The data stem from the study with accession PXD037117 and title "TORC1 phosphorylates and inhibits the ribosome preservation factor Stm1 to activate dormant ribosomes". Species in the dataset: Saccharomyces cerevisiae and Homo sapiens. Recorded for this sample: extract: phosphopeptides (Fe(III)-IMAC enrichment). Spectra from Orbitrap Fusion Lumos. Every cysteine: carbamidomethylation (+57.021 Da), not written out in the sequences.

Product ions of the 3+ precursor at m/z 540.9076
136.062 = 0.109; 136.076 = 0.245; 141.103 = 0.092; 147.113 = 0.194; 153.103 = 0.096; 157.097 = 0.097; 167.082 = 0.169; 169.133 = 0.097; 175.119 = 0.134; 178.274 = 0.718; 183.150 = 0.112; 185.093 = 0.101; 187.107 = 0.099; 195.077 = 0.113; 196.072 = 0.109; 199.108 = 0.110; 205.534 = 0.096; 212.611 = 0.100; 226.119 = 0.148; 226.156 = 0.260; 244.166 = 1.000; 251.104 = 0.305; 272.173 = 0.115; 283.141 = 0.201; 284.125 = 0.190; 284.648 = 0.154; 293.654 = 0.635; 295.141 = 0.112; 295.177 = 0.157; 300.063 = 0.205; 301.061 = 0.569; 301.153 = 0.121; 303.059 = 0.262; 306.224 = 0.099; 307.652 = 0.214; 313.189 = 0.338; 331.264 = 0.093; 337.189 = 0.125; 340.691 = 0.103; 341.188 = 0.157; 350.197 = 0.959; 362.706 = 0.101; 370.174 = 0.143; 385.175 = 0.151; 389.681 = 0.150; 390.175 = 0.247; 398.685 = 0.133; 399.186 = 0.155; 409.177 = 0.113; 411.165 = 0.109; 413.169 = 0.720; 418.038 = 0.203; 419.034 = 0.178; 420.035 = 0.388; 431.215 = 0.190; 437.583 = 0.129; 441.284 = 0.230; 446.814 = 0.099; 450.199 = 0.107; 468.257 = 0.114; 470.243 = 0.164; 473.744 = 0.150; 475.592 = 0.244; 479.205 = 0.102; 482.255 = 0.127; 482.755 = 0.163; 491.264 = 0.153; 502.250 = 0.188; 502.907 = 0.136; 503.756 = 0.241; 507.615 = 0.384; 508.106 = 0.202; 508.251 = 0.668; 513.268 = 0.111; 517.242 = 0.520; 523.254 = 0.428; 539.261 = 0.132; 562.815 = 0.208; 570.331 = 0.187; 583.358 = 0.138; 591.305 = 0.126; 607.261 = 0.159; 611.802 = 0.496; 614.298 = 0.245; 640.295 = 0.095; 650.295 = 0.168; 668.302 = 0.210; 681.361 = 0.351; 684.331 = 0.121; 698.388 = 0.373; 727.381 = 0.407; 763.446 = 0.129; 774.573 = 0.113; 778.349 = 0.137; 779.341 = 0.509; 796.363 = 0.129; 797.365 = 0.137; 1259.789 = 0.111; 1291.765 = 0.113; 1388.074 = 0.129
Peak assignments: 147.113 -> y1 +K, 244.166 -> y2 +P, 411.165 -> y3 +S(ph), 539.261 -> y4 +K, 668.302 -> y5 +E, 796.363 -> y6 +Q, 398.685 -> y6++, 503.756 -> y8++ +PI, 301.153 -> b3 +DGK, 226.156 -> y2-H2O, 313.189 -> y3-H3PO4, 157.097 -> y3-H3PO4++, 441.284 -> y4-H3PO4, 570.331 -> y5-H3PO4, 650.295 -> y5-H2O, 698.388 -> y6-H3PO4, 778.349 -> y6-H2O, 779.341 -> y6-NH3, 389.681 -> y6-H2O++, 390.175 -> y6-NH3++, 611.802 -> y10-H3PO4++, 283.141 -> b3-H2O, 284.125 -> b3-NH3, 517.242 -> b5-H3PO4, 614.298 -> b6-H3PO4, 307.652 -> b6-H3PO4++, 727.381 -> b7-H3PO4, 640.295 -> b11-H3PO4++, 508.251 -> parent-H3PO4+++
Likeliest peptide: DGKFS(ph)PIQEKS(ph)PK
Confidence: 0.99
Chemical formula: C65H107N17O27P2
Precursor mass error: +0.7 ppm
Explained intensity: 37%